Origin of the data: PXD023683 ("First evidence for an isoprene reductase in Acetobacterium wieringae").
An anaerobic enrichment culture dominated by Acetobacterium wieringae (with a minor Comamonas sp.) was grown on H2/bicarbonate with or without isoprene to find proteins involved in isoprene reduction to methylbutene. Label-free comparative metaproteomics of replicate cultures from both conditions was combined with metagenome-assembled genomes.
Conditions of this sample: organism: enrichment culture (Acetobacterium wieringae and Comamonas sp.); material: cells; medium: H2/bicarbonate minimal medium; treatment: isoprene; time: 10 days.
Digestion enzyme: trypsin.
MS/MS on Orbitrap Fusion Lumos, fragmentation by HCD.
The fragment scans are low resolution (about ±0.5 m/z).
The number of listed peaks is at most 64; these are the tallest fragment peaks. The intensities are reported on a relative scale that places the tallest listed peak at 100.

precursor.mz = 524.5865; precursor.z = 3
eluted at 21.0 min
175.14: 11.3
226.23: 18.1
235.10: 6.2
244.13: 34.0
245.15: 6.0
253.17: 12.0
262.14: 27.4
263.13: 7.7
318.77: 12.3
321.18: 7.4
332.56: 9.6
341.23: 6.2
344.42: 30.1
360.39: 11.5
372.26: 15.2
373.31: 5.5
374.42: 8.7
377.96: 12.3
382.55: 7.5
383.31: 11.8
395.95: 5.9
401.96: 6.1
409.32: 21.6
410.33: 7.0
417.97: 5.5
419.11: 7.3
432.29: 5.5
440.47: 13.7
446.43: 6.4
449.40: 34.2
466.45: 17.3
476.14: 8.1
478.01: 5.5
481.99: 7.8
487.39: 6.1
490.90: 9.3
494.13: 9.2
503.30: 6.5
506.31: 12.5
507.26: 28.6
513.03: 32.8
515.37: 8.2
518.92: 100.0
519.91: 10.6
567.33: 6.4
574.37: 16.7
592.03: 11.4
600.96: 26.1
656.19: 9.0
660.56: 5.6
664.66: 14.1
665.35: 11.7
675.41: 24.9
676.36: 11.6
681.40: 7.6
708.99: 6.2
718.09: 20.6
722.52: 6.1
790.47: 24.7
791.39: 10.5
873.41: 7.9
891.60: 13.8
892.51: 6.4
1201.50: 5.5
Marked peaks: 244.13 = y2, 372.26 = y3, 487.39 = y4, 574.37 = y5, 675.41 = y6, 790.47 = y7, 395.95 = y7++, 891.60 = y8, 446.43 = y8++, 503.30 = y9++, 660.56 = y11++, 718.09 = y12++, 253.17 = b2, 567.33 = b4, 681.40 = b5, 341.23 = b5++, 449.40 = b7++, 600.96 = b10++, 664.66 = b11++, 476.14 = b12+++, 708.99 = y12-H2O++, 235.10 = b2-H2O, 490.90 = b8-H2O++, 592.03 = b10-H2O++, 226.23 = y2-H2O or y6+++, 518.92 = precursor-H2O+++, 373.31 = y3 M+1, 676.36 = y6 M+1, 791.39 = y7 M+1, 892.51 = y8 M+1
Peptide call: HDKWNTDTSDKPK
Chance of being right: 0.99
Runners-up: none in contention
Calculated monoisotopic mass: 1570.7376 Da | Precursor mass error: +0.1 ppm | Intensity explained: 54%